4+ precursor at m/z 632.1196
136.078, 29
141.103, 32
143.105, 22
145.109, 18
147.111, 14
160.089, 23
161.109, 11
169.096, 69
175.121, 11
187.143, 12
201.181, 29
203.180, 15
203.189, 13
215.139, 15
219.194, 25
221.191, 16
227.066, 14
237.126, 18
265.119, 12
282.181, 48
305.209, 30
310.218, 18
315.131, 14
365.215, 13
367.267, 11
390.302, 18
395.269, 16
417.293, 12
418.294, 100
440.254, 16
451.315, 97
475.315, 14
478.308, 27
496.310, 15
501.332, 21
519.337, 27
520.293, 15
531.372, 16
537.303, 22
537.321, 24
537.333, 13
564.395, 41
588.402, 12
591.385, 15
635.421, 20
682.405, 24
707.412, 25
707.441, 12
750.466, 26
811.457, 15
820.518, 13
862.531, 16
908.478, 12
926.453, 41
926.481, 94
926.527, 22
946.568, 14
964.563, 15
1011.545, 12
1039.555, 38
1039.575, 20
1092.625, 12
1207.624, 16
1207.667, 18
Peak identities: 451.315 [y1 +K[iTRAQ8plex]] | 564.395 [y2 +I] | 750.466 [y4 +DA] | 496.310 [y6++ +IQ] | 418.294 [b1 +[iTRAQ8plex]-I] | 519.337 [b2 +T] | 682.405 [b3 +Y] | 811.457 [b4 +E] | 926.481 [b5 +D] | 1039.555 [b6 +L] | 1207.667 [b8 +PA] | 501.332 [b2-H2O] | 908.478 [b5-H2O] | 390.302 [a1] | 282.181 [internal LPA] | 315.131 [internal QDA] | 136.078 [imm Y] | 305.209 [whole tag]
Interpretation: [iTRAQ8plex]-ITYEDLPAIITIQDAIK[iTRAQ8plex]
Certainty: secure, 99%
Competing matches: none close
Chemical formula: C102[13C]14H193N25[15N]2O34; Theoretical neutral mass: 2524.4614 Da; Share of listed intensity explained: 44%; Bonds covered: 11 of 16; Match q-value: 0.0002; Species: Mus musculus; Neutral mass: 2524.449 Da; Residues whose order the peaks leave open: P7-A8, I9-T11, I12-Q13, D14-A15

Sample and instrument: Taxonomy: Mus musculus. Conditions of this sample: material: cultured fibroblast cells; time: 24 h treatment; medium: DMEM with 10% fetal bovine serum; mixed in run: normal NIH-3T3 and Ras-transformed NIH-3T3 cells treated with vehicle (DMSO), geldanamycin, PU-H71 or pochoxime A. Protease used: trypsin. Recorded on TripleTOF 5600.